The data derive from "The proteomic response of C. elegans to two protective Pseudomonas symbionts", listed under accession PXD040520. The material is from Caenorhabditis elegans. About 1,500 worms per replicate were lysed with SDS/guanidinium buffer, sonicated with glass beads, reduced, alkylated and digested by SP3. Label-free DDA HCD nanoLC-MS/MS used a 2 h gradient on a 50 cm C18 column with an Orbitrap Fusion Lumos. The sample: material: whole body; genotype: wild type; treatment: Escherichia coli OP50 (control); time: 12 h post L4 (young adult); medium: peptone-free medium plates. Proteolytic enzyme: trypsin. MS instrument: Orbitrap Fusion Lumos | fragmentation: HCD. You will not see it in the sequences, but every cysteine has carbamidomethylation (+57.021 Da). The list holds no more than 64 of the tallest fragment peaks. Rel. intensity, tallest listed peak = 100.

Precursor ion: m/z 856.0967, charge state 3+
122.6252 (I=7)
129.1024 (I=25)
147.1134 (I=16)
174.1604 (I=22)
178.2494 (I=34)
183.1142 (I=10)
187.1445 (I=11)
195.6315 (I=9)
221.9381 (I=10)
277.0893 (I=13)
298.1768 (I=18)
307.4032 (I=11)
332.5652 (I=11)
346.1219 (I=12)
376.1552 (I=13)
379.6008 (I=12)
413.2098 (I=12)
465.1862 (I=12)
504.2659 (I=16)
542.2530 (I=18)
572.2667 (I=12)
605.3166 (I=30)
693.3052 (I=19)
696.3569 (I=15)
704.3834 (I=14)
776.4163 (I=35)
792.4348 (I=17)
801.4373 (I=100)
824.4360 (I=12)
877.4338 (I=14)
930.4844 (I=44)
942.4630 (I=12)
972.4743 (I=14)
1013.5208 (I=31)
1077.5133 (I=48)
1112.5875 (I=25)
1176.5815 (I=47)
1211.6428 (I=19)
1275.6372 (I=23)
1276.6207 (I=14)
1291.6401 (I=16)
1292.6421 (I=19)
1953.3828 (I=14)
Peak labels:
y1-H2O 129.1024
y1 147.1134
int. PSL 298.1768
int. VM[+15.9949]E 376.1552
y4 504.2659
y5 605.3166
b5 693.3052
y6 704.3834
y7 801.4373
y8 930.4844
b8-H2O 972.4743
y9-CH4SO 1013.5208
b9 1077.5133
y10-CH4SO 1112.5875
y10 1176.5815
y11 1275.6372
b11 1291.6401
b11 iso1 1292.6421
Best candidate: FKEQCPSLSTLVVM[+15.9949]EPVTDELK
Certainty: probable
Lower-ranked matches: none found
Molecular formula: C112H184N26O38S2 | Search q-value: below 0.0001 | Order taken from the database: F1-C5, P6-S9, T10-L11, V13-M14, D19-L21